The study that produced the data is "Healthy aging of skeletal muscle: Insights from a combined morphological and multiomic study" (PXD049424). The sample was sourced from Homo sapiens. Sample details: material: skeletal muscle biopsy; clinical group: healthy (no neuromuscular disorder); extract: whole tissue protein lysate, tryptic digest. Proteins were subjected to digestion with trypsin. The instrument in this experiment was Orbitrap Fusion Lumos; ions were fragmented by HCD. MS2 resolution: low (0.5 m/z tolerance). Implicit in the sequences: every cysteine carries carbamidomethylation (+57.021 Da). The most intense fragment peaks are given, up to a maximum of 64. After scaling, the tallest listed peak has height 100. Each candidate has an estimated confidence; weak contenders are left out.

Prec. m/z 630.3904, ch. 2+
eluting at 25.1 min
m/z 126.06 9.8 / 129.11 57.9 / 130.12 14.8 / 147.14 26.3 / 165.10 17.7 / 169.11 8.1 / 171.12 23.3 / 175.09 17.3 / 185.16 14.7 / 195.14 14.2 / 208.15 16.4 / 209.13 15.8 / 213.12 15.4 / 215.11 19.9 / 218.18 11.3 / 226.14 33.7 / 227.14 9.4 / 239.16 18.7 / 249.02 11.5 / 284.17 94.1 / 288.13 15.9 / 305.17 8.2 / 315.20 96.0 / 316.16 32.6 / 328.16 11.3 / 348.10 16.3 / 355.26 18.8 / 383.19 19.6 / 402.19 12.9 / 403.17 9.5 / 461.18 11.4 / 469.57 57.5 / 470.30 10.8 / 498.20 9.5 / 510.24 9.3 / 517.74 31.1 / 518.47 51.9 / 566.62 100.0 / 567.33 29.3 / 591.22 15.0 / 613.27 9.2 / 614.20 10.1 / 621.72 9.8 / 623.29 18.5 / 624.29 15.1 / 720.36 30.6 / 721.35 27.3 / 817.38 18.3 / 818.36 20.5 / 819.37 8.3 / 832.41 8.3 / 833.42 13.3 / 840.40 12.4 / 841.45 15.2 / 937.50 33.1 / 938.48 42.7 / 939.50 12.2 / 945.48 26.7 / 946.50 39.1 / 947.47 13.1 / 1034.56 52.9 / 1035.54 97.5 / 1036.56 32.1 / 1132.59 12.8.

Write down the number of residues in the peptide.
The peptide has 12 residues.

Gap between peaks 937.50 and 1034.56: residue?
Gap: 97.06 | Match: proline (P) | Residue mass: 97.05

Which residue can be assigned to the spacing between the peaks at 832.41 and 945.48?
The two peaks differ by 113.07; this matches leucine or isoleucine (L/I), residue mass 113.08.

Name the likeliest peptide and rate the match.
{"KPPPPTTLIPAK": "99%"}

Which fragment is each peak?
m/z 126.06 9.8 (?) / 129.11 57.9 (y(1)-H2O+) / 130.12 14.8 (?) / 147.14 26.3 (y(1)+) / 165.10 17.7 (?) / 169.11 8.1 (?) / 171.12 23.3 (?) / 175.09 17.3 (?) / 185.16 14.7 (?) / 195.14 14.2 (?) / 208.15 16.4 (b(2)-H2O+) / 209.13 15.8 (?) / 213.12 15.4 (?) / 215.11 19.9 (?) / 218.18 11.3 (y(2)+) / 226.14 33.7 (b(2)+) / 227.14 9.4 (?) / 239.16 18.7 (?) / 249.02 11.5 (?) / 284.17 94.1 (?) / 288.13 15.9 (?) / 305.17 8.2 (b(3)-H2O+) / 315.20 96.0 (y(3)+) / 316.16 32.6 (?) / 328.16 11.3 (?) / 348.10 16.3 (?) / 355.26 18.8 (?) / 383.19 19.6 (?) / 402.19 12.9 (b(4)-H2O+) / 403.17 9.5 (?) / 461.18 11.4 (?) / 469.57 57.5 (y(9)++) / 470.30 10.8 (?) / 498.20 9.5 (?) / 510.24 9.3 (?) / 517.74 31.1 (y(10)++) / 518.47 51.9 (?) / 566.62 100.0 (y(11)++) / 567.33 29.3 (?) / 591.22 15.0 (?) / 613.27 9.2 (?) / 614.20 10.1 (?) / 621.72 9.8 (?) / 623.29 18.5 (?) / 624.29 15.1 (?) / 720.36 30.6 (?) / 721.35 27.3 (?) / 817.38 18.3 (?) / 818.36 20.5 (?) / 819.37 8.3 (?) / 832.41 8.3 (b(8)+) / 833.42 13.3 (?) / 840.40 12.4 (y(8)+) / 841.45 15.2 (?) / 937.50 33.1 (y(9)+) / 938.48 42.7 (?) / 939.50 12.2 (?) / 945.48 26.7 (b(9)+) / 946.50 39.1 (?) / 947.47 13.1 (?) / 1034.56 52.9 (y(10)+) / 1035.54 97.5 (?) / 1036.56 32.1 (?) / 1132.59 12.8 (?).

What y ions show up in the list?
y1, y2, y3, y8, y9, y10 and y11.

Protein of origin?
Titin (TTN, Q8WZ42), residues 9939 to 9950.

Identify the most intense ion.
The peak at m/z 566.62 comes from y(11)++, that is, the last 11 residues (PPPPTTLIPAK), charge 2+.